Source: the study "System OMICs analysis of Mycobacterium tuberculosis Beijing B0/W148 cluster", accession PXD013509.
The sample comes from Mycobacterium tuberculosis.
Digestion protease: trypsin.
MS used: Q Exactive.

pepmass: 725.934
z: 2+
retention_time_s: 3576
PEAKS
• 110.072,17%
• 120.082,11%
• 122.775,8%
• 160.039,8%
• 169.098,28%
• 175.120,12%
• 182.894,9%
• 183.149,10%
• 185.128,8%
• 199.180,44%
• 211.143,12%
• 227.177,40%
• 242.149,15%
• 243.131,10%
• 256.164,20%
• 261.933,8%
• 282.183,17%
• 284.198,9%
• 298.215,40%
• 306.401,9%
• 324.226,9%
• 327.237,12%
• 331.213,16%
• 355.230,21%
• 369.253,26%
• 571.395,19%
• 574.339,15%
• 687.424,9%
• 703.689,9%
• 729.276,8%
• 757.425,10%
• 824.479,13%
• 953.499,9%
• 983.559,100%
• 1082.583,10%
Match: LLAAVPEADALLVR
Posterior probability: 0.90
Modifications: none
Matched intensity: 47%
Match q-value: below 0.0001
Source protein: D-3-phosphoglycerate dehydrogenase (serA, P9WNX3)
Position in protein: 37-50
Assignments:
* 175.120 = y1
* 571.395 = y5
* 983.559 = y9
* 227.177 = b2
* 298.215 = b3
* 369.253 = b4
* 199.180 = a2
* 185.128 = int. LA